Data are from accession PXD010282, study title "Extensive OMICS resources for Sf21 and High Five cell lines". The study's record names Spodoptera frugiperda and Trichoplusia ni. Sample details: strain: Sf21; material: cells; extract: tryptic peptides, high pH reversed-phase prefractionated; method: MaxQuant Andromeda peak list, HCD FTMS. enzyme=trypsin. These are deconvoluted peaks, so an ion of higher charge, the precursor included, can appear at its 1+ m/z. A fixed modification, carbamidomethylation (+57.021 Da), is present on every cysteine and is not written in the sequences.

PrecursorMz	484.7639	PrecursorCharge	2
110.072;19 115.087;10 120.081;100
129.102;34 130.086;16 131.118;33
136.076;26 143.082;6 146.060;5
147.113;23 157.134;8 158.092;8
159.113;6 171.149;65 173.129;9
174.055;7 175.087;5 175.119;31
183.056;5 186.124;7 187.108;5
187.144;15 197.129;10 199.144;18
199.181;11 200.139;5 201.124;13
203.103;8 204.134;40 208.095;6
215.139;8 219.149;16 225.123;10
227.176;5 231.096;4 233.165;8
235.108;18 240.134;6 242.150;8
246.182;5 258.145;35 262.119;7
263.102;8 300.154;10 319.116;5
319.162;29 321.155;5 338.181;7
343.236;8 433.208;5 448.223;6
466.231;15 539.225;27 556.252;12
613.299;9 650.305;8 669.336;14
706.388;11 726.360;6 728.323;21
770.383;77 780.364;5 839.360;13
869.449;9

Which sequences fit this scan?
VVTLW(+31.99)YR
Assignment confidence: 90%
Could also be: none

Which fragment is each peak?
136.076 = imm. Y, 158.092 = y1-NH3+, 171.149 = a2+, 175.119 = y1+, 199.144 = b2+, 321.155 = y2-NH3+, 338.181 = y2+, 433.208 = internal TLW(+31.99), 539.225 = y3-NH3+, 556.252 = y3+, 669.336 = y4+, 770.383 = y5+, 869.449 = y6+

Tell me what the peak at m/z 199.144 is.
Peak m/z 199.144 -> b2+: the first 2 residues (VV), charge 1+.

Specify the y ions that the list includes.
y1, y2, y3, y4, y5 and y6.

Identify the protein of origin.
cyclin-dependent kinase (LOC118266682, A0A9R0EIF3, Spodoptera frugiperda), residues 730 to 736 (not unique: other genes encoding it, 22).